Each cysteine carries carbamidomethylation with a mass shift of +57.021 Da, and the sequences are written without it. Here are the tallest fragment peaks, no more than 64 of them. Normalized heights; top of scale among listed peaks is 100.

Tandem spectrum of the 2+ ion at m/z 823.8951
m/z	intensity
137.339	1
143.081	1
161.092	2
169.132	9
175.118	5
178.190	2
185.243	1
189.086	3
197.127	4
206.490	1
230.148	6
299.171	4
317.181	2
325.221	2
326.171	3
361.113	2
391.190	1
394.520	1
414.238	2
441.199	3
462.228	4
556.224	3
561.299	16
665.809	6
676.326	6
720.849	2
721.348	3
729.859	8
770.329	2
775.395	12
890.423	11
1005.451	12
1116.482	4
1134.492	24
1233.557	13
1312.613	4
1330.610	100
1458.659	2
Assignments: a2 = 161.092, internal-PV-CO = 169.132, y1 = 175.118, b2 = 189.086, internal-PV = 197.127, internal-TK = 230.148, b3-H2O = 299.171, b3 = 317.181, internal-KPV = 325.221, internal-PVE = 326.171, y3 = 391.190, b4 = 414.238, internal-PVED = 441.199, y4 = 462.228, internal-PVEDD = 556.224, y5 = 561.299, y12++ = 665.809, y6 = 676.326, y13-H2O++ = 720.849, y13-NH3++ = 721.348, y13++ = 729.859, y7 = 775.395, y8 = 890.423, y9 = 1005.451, y10-H2O = 1116.482, y10 = 1134.492, y11 = 1233.557, y12-H2O = 1312.613, y12 = 1330.610
Ranked matches:
1. STKPVEDDVDVASER (99%)
Modified residues: none
Elemental formula: C67H111N19O29
From protein: ATP-binding cassette sub-family A member 2 (ABCA2, Q9BZC7)
Peptide ends: one end was not made by the enzyme
Order not shown by the fragments: S1-T2, S13-E14

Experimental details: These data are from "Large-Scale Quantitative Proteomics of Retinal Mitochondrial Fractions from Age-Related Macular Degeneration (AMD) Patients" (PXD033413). In terms of species, the sample is from Homo sapiens. Recorded for this sample: material: retinal pigment epithelium, organelle-enriched fraction; clinical group: early AMD (Minnesota Grading System stage 2). The sample was digested using trypsin. Acquisition instrument: Orbitrap Fusion Lumos.